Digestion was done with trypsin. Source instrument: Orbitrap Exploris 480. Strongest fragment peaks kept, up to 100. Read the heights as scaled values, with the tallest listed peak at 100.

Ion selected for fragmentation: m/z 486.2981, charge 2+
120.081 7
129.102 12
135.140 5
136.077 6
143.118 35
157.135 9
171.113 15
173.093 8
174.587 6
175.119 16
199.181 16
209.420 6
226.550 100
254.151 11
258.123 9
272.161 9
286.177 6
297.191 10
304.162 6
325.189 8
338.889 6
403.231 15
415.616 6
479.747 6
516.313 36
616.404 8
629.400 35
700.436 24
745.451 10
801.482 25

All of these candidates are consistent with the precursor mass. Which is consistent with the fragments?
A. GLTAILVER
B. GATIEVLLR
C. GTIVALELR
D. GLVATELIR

A fits best. In terms of matched b and y ions, the counts are 9 for A, 2 for B, 3 for C and 3 for D.

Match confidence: 99%
Peak assignments:
| m/z | ion |
|---|---|
| 175.119 | y1 |
| 304.162 | y2 |
| 403.231 | y3 |
| 516.313 | y4 |
| 629.400 | y5 |
| 700.436 | y6 |
| 801.482 | y7 |
| 171.113 | b2 |
| 272.161 | b3 |
| 254.151 | b3-H2O |
| 325.189 | b4-H2O |
| 143.118 | a2 |
| 173.093 | internal TA |
| 286.177 | internal LTA |